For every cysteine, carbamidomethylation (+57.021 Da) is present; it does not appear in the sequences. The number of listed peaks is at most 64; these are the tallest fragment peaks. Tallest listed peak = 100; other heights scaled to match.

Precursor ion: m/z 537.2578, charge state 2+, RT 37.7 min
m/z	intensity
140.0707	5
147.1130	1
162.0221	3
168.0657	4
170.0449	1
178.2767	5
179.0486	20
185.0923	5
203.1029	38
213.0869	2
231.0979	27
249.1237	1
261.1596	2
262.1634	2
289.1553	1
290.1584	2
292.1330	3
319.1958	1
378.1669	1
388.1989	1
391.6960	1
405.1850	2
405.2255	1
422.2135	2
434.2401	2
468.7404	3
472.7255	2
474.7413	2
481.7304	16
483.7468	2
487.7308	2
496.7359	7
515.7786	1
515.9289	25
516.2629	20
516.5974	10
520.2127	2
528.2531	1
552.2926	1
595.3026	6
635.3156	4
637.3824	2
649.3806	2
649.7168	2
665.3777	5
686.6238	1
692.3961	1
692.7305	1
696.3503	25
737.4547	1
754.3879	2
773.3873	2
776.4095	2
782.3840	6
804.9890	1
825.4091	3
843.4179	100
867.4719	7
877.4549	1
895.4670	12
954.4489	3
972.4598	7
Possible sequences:
1) TEFTRFLC: 0.99
Mods: only the fixed ones
Molecular formula: C48H72N12O14S
Calculated mass: 1072.5012 Da
Precursor error: -0.1 ppm
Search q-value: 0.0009
Source protein: Isoform ATE1-2 of Arginyl-tRNA--protein transferase 1 (ATE1, O95260-2)
Residues: 313-320
Cleavage: one end was not made by the enzyme
Marked peaks:
ion	m/z
y1	179.0486
a2	203.1029
b2-H2O	213.0869
b2	231.0979
internal FT	249.1237
internal FL	261.1596
y2	292.1330
b3	378.1669
b6++	391.6960
internal FTR	405.2255
y6++	422.2135
parent-H2O++	528.2531
internal FTRF	552.2926
y4	595.3026
b5	635.3156
y5	696.3503
a6	754.3879
b6	782.3840
y6-H2O	825.4091
y6	843.4179
a7	867.4719
b7-H2O	877.4549
b7	895.4670
y7-H2O	954.4489
y7	972.4598

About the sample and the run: Organisms in this study: Homo sapiens and Mus musculus. The sample: genotype: JMJD5 wild type. Cleaved with trypsin. Instrument and fragmentation method: Orbitrap Fusion Lumos, HCD.